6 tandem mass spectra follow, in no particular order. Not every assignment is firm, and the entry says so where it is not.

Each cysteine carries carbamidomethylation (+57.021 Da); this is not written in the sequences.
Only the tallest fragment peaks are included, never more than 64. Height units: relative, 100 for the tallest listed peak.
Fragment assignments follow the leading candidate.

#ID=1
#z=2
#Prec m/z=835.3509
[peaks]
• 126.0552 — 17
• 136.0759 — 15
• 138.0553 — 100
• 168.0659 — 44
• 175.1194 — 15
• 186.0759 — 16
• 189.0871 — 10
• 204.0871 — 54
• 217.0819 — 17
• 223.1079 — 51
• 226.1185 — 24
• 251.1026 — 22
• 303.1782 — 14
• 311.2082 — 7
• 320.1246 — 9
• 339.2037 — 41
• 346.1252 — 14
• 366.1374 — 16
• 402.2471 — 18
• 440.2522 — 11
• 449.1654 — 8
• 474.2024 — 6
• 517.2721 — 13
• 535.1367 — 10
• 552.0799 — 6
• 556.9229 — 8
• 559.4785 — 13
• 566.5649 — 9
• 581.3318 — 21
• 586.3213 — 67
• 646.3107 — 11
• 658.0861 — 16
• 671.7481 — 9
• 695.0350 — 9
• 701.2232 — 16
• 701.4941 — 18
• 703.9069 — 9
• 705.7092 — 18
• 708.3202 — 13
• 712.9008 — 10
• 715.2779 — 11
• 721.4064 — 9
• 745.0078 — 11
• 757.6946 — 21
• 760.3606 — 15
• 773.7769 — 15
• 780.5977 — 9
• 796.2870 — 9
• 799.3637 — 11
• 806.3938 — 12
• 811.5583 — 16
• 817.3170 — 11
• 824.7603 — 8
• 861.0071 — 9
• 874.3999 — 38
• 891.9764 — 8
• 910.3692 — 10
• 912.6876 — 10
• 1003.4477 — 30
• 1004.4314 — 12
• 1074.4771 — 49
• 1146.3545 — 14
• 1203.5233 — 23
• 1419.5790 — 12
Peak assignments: none
Peptide candidates: none found

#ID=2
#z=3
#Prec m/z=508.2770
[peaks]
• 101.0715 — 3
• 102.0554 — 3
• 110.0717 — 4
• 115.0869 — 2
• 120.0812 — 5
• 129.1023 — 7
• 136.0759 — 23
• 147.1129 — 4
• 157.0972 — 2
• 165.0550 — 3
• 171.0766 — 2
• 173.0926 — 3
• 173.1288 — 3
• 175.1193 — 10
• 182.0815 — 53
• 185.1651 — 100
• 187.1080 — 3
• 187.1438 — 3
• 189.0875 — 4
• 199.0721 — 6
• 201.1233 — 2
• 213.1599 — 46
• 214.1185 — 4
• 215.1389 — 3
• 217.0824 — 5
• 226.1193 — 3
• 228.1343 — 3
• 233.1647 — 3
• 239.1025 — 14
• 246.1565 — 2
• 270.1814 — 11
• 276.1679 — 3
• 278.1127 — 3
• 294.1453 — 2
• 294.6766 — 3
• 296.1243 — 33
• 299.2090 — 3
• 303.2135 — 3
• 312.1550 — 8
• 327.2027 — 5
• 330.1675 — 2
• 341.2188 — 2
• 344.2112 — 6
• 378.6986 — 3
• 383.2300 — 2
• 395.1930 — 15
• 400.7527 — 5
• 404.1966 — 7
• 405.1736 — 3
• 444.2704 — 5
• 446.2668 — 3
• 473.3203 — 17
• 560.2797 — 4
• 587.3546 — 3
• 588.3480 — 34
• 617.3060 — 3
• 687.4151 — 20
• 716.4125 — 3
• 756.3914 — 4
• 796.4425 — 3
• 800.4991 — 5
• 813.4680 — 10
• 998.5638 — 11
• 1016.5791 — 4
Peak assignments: none
Peptide candidates: unassigned

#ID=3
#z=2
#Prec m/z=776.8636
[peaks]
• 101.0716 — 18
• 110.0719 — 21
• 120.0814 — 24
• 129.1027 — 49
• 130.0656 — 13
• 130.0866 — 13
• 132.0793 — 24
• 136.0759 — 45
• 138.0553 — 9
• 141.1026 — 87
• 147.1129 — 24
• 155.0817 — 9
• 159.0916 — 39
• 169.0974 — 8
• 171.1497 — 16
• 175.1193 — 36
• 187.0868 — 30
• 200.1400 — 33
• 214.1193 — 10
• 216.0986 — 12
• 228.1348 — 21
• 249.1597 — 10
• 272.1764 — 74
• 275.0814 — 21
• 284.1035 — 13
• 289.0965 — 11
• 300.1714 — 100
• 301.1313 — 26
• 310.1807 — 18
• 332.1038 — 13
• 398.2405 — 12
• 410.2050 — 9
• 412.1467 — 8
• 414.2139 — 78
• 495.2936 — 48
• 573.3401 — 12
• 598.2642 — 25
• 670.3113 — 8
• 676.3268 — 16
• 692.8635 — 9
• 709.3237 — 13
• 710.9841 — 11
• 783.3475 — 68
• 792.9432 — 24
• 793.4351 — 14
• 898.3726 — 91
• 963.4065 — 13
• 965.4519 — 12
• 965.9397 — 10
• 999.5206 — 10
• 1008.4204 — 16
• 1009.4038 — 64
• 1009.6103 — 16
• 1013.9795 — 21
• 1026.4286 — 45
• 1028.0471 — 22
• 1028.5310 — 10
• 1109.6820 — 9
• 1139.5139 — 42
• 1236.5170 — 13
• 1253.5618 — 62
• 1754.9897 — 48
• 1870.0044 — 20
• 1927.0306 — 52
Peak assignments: [(101.0716, "immonium Q"), (129.1027, "y1-H2O"), (130.0866, "y1-NH3"), (136.0759, "immonium Y"), (147.1129, "y1"), (159.0916, "immonium W"), (200.1400, "int. NL-CO"), (228.1348, "int. NL"), (272.1764, "a2"), (289.0965, "int. QC"), (300.1714, "b2"), (301.1313, "int. WN"), (310.1807, "y2"), (414.2139, "b3"), (598.2642, "y4"), (783.3475, "y6"), (898.3726, "y7"), (1009.4038, "y8-NH3"), (1026.4286, "y8"), (1139.5139, "y9"), (1236.5170, "y10-NH3"), (1253.5618, "y10")]
Peptide candidates:
1) LWNLQN(+0.98)GQCQYK, probability 0.99
Molecular formula: C68H101N19O21S
Mass error: -0.9 ppm
Matched intensity: 54%
Bond coverage: 8 of 11
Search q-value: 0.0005

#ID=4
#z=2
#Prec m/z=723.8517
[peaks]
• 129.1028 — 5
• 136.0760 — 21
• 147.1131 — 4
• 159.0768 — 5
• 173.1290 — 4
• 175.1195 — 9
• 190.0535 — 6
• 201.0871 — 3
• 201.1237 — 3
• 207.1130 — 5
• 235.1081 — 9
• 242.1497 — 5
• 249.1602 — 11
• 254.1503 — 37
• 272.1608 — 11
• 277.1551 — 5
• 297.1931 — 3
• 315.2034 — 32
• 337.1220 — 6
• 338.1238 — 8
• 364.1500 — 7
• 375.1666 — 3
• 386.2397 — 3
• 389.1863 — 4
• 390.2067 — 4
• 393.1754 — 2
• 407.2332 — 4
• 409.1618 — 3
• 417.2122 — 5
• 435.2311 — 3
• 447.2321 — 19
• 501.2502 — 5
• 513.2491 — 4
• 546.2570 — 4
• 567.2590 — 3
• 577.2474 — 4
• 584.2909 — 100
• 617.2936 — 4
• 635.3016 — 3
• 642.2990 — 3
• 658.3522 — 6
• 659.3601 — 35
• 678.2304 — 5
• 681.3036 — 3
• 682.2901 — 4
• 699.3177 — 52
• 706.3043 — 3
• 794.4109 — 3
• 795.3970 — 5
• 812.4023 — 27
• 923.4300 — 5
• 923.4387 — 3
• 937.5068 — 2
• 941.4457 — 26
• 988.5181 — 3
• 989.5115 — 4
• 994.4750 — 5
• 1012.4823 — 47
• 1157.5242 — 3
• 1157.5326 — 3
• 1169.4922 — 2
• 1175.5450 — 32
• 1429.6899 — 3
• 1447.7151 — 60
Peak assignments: [(136.0760, "immonium Y"), (159.0768, "b2"), (173.1290, "int. SI-CO"), (175.1195, "y1"), (201.0871, "int. AE"), (201.1237, "int. SI"), (207.1130, "int. YA-CO"), (235.1081, "int. YA"), (249.1602, "int. IY-CO"), (254.1503, "b3-H2O"), (272.1608, "b3"), (277.1551, "int. IY"), (364.1500, "int. YAE"), (390.2067, "y3"), (417.2122, "b4-H2O"), (447.2321, "y4"), (567.2590, "y5-NH3"), (584.2909, "y5"), (617.2936, "b6-H2O"), (635.3016, "b6"), (681.3036, "y6-H2O"), (682.2901, "y6-NH3"), (699.3177, "y6"), (812.4023, "y7"), (923.4300, "y8-H2O"), (941.4457, "y8"), (994.4750, "y9-H2O"), (1012.4823, "y9"), (1157.5326, "y10-H2O"), (1175.5450, "y10")]
Peptide candidates:
1) ASIYAEIN(+0.98)HGTNR, probability 0.99
Molecular formula: C61H95N19O22
Mass error: -0.7 ppm
Matched intensity: 65%
Bond coverage: 10 of 12
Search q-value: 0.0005

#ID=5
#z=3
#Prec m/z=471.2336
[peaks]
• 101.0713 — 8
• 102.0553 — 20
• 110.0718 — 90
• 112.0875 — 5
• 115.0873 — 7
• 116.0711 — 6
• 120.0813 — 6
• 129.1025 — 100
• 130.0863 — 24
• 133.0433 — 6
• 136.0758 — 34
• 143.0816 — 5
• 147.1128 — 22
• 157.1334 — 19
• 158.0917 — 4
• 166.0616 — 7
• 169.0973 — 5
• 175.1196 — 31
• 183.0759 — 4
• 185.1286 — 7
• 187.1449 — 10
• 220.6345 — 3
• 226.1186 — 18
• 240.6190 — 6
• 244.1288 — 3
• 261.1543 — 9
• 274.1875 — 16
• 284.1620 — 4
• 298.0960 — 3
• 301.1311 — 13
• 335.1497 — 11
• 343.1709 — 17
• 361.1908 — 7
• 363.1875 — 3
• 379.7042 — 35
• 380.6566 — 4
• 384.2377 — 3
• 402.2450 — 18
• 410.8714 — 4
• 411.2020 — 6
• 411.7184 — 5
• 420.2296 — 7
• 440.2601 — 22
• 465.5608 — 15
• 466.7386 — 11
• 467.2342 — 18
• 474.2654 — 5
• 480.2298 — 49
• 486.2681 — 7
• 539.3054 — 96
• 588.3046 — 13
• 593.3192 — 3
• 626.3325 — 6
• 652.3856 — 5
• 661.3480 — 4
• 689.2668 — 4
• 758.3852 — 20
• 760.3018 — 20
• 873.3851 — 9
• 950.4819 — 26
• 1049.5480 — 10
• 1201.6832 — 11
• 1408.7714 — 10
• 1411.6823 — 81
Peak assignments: [(101.0713, "immonium Q"), (102.0553, "immonium E"), (110.0718, "immonium H"), (112.0875, "immonium R-NH3"), (133.0433, "a1"), (158.0917, "y1-NH3"), (175.1196, "y1"), (274.1875, "y2"), (380.6566, "b6^2"), (384.2377, "y3-H2O"), (402.2450, "y3"), (465.5608, "precursor-NH3^3"), (539.3054, "y4"), (626.3325, "y10^2"), (652.3856, "y5"), (689.2668, "b5"), (760.3018, "b6"), (873.3851, "b7"), (1411.6823, "precursor")]
Peptide candidates:
1) CN(+0.98)RQEAIHQVR, probability 0.55
2) CNRQ(+0.98)EAIHQVR, probability 0.40
These differ only in where the modification sits.

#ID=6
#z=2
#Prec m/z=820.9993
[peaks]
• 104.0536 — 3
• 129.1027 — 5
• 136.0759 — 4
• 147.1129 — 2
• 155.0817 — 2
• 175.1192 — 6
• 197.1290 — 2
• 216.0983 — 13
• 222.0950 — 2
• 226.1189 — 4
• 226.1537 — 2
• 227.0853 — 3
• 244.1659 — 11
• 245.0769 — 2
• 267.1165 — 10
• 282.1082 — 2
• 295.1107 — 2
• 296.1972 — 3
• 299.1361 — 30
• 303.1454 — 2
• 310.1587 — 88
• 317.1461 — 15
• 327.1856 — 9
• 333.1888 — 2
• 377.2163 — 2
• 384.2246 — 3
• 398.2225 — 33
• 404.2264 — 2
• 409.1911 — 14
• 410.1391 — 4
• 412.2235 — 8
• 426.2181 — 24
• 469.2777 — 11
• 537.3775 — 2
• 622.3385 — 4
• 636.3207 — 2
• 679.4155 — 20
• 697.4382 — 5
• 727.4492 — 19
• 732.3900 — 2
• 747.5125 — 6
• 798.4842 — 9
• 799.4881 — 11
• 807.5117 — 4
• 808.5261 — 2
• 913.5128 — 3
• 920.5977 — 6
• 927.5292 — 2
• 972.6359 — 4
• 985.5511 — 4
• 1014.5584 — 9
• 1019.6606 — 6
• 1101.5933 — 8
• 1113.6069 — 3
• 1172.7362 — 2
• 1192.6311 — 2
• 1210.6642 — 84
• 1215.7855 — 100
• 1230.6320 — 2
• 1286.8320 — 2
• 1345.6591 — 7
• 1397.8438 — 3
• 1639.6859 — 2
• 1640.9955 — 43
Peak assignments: [(129.1027, "y1-H2O"), (147.1129, "y1"), (226.1537, "y2-H2O"), (244.1659, "y2"), (296.1972, "int. PVV"), (327.1856, "a1"), (398.2225, "a2"), (409.1911, "b2-NH3"), (426.2181, "b2"), (469.2777, "y4"), (537.3775, "int. PVVLK"), (622.3385, "b4"), (679.4155, "y6"), (807.5117, "y7"), (920.5977, "y8"), (1019.6606, "y9"), (1172.7362, "b9"), (1215.7855, "y11"), (1286.8320, "y12"), (1397.8438, "b11"), (1640.9955, "precursor")]
Peptide candidates:
1) K(+226.08)APVVLKPLPQPK, probability 0.90
Molecular formula: C78H133N19O17S
Mass error: -0.4 ppm
Matched intensity: 43%
Bond coverage: 9 of 12
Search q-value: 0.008

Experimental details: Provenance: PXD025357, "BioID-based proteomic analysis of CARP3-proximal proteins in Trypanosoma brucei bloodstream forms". Material from Trypanosoma brucei was analysed. Cleavage enzyme: trypsin. Source instrument: Q Exactive. Charge deconvolution was applied to those fragments whose charge was readable.